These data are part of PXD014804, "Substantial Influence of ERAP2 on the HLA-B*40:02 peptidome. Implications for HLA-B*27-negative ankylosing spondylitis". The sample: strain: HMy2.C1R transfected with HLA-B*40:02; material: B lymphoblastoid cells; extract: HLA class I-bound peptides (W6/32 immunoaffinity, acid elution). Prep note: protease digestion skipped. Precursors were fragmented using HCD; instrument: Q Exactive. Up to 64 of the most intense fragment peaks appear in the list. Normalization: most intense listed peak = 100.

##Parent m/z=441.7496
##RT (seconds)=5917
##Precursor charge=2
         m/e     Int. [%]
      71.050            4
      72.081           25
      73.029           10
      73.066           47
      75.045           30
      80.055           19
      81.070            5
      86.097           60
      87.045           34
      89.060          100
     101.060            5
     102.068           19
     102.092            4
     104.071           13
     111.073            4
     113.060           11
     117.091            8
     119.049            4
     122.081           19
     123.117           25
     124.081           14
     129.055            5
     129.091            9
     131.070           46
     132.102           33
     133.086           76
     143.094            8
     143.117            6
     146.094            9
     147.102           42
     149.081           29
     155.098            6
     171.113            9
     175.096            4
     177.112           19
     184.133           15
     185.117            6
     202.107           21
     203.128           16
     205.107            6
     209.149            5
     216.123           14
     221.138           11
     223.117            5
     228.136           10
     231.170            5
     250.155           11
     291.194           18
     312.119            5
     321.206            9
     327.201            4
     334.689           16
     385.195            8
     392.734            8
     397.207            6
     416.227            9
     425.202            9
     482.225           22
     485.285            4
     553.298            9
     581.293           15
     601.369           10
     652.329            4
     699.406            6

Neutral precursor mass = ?
881.485 Da [(m/z − 1.00728) × 2].

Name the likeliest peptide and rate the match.
[Gln->pyro-Glu]-QEALGVAVI
Reliability: 99%

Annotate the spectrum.
72.081  imm. V
86.097  imm. L/I
132.102  y1
231.170  y2
312.119  b3
397.207  a4
425.202  b4
482.225  b5
553.298  a6
581.293  b6
652.329  b7

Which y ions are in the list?
y1 and y2.

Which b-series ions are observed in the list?
b3, b4, b5, b6 and b7.

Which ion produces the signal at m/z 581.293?
m/z 581.293 is assigned as b6, that is, the first 6 residues (QEALGV), charge 1+.

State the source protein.
Thymidine kinase, cytosolic (TK1, P04183), residues 86 to 94.